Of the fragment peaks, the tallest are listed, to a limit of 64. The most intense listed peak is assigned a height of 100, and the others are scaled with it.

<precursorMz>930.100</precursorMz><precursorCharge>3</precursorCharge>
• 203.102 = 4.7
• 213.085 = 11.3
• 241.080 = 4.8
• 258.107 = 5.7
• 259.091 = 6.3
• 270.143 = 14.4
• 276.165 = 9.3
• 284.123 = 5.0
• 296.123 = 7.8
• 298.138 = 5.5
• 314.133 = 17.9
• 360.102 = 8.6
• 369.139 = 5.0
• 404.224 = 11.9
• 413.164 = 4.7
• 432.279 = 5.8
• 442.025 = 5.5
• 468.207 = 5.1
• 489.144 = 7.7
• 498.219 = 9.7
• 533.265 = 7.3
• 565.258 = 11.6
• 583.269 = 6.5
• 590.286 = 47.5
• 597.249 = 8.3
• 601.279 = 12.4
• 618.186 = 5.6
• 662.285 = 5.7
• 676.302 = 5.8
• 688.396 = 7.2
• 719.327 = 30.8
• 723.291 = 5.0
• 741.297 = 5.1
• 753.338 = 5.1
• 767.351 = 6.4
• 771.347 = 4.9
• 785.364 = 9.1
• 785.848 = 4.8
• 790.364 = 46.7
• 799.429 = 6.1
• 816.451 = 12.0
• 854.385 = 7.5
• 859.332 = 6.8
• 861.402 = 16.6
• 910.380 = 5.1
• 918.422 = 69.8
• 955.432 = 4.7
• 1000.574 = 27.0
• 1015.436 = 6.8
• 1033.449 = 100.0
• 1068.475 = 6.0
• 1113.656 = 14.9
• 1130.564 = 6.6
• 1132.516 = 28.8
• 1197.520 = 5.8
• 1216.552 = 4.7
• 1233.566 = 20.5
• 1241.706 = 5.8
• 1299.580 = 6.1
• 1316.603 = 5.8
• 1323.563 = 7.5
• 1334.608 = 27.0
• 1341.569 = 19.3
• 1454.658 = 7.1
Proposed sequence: VSTPDTPSPDAESGITTVDGAAEGEQTR
P(correct): 0.99
PTMs: none
Molecular formula: C113H182N32O50
Calculated mass: 2787.2683 Da
Protein match: Tubulin-specific chaperone C (TBCC, A0A671X8M0)
Position in protein: 152-179
Measured neutral mass: 2787.278 Da
Residues the ladder does not order: V1-T6, P7-S8, P9-A11, S13-G14, T27-R28
Peak annotations: 203.102 -> int(TT); 213.085 -> int(PD); 258.107 -> int(EQ); 270.143 -> b_3-H2O+; 276.165 -> y_2+; 284.123 -> int(PDA); 296.123 -> int(TPD-H2O); 314.133 -> int(TPD); 404.224 -> y_3+; 413.164 -> int(PDAE); 468.207 -> int(PSPDA); 498.219 -> int(PDTPS); 533.265 -> y_4+; 583.269 -> b_6-H2O+; 590.286 -> y_5+; 597.249 -> int(PSPDAE); 601.279 -> b_6+; 719.327 -> y_6+; 767.351 -> b_8-H2O+; 785.364 -> b_8+; 790.364 -> y_7+; 861.402 -> y_8+; 918.422 -> y_9+; 1015.436 -> y_10-H2O+; 1033.449 -> y_10+; 1068.475 -> b_11+; 1132.516 -> y_11+; 1197.520 -> b_12+; 1233.566 -> y_12+; 1316.603 -> y_13-H2O+; 1323.563 -> b_14-H2O+; 1334.608 -> y_13+; 1341.569 -> b_14+; 1454.658 -> b_15+

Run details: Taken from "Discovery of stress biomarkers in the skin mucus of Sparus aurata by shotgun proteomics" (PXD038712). The sample comes from Sparus aurata. Sample details: material: skin mucus; treatment: hypoxia. The peptides result from digestion with trypsin. Instrument | Q Exactive.